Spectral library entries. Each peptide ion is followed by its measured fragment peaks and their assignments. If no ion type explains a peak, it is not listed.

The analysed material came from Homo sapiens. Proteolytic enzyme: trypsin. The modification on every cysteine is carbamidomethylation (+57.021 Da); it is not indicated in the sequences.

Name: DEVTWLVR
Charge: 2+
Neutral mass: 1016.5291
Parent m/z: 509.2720
#MZ|rel. int.|ion
72.081|6050|Imm-V
86.097|8638|Imm-L/I
102.054|1664|Imm-E
159.091|1650|Imm-W
201.122|4170|internal-VT
213.158|1947|internal-LV
217.081|9272|a2
245.075|10000|b2
387.270|2749|y3
573.347|2742|y4
674.398|8848|y5
773.457|5796|y6
Reliability: high

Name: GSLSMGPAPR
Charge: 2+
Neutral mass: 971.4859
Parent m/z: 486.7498
#MZ|rel. int.|ion
70.066|5864|Imm-P
86.097|10000|Imm-L/I
175.118|3394|y1
440.265|1254|y4
497.281|2786|y5
628.315|1362|y6
715.355|1487|y7
Reliability: high

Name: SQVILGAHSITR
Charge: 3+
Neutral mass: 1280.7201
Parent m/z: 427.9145
#MZ|rel. int.|ion
110.072|4751|Imm-H
143.118|814|internal-LG-CO
171.113|913|internal-LG
175.119|2261|y1
185.165|6147|internal-VI-CO
199.072|1138|b2-NH3
199.181|2020|internal-IL-CO
213.160|2808|internal-VI
216.098|10000|b2
227.176|833|internal-IL
228.135|3555|internal-QV
266.124|610|internal-GAH
276.166|824|y2
298.170|683|y5-H2O^2
307.175|3601|y5^2
315.165|1053|b3
362.197|2325|y7-H2O^2
362.691|715|y7-NH3^2
371.204|4265|y7^2
379.209|586|internal-LGAH
389.250|897|y3
418.740|809|y8-H2O^2
476.285|4893|y4
484.286|1875|y9^2
533.823|947|y10^2
589.341|855|y11-NH3^2
613.342|3293|y5
684.378|1335|y6
724.377|1587|y7-NH3
741.400|9854|y7
854.484|8569|y8
Reliability: high

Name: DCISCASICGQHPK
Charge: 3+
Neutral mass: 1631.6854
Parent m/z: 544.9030
#MZ|rel. int.|ion
129.102|3968|y1-H2O
133.043|2268|Imm-C(cam)
159.077|1661|internal-AS
244.166|4084|y2
248.070|5378|a2
276.065|7133|b2
319.108|2110|internal-SCA
381.222|1759|y3
483.176|4015|internal-CGQH
566.304|3424|y5
622.778|3290|y11^2
726.335|10000|y6
926.450|7603|y8
997.491|5714|y9
Reliability: high